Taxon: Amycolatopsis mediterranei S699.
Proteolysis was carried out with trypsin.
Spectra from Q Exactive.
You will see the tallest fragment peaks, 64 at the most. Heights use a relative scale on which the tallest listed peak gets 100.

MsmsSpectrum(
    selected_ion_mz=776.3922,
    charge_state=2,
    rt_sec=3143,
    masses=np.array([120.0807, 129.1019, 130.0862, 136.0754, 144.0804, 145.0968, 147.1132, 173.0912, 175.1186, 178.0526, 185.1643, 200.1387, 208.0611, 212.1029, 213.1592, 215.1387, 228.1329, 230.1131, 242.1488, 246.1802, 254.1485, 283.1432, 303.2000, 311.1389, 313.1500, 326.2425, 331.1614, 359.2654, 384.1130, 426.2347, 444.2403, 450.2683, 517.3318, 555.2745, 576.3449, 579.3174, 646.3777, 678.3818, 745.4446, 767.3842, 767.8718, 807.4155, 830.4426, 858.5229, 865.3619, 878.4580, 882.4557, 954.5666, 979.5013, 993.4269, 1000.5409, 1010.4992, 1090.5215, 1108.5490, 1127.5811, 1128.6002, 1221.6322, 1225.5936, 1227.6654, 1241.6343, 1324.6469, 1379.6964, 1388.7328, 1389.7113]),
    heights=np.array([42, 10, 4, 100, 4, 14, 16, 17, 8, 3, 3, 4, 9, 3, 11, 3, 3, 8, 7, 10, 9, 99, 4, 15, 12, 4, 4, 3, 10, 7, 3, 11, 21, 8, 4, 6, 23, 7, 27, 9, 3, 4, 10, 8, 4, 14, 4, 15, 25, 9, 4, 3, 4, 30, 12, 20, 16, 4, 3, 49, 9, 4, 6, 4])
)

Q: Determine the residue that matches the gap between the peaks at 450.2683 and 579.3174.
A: The separation is 129.0491, consistent with glutamate (E) at residue mass 129.0426.

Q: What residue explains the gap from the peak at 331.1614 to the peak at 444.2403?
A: The residue matching the gap of 113.0789 is leucine or isoleucine (L/I), residue mass 113.0841.

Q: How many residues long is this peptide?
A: Its length is 15 residues.

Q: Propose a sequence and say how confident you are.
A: TAGTLETAEVEFGVK, 90%

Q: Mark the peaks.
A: 120.0807 (immonium F), 1108.5490 (y10), 979.5013 (y9), 173.0912 (b2), 147.1132 (y1), 1221.6322 (y11), 878.4580 (y8), 145.0968 (a2), 313.1500 (b4-H2O), 450.2683 (y4), 129.1019 (y1-H2O), 246.1802 (y2), 767.3842 (parent-H2O++), 230.1131 (b3), 555.2745 (b6-H2O), 678.3818 (y6), 426.2347 (b5-H2O), 579.3174 (y5), 331.1614 (b4), 303.2000 (y3), 130.0862 (y1-NH3), 1090.5215 (y10-H2O), 807.4155 (y7), 1379.6964 (y13), 767.8718 (parent-NH3++), 212.1029 (b3-H2O), 444.2403 (b5)

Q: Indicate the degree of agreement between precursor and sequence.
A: A theoretical m/z of 776.3987 puts the error at -8.3 ppm.

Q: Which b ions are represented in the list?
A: b2, b3, b4 and b5.

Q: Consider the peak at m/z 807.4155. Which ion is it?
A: Ion: y7. m/z: 807.4155. Corresponds to the last 7 residues (EVEFGVK), charge 1+.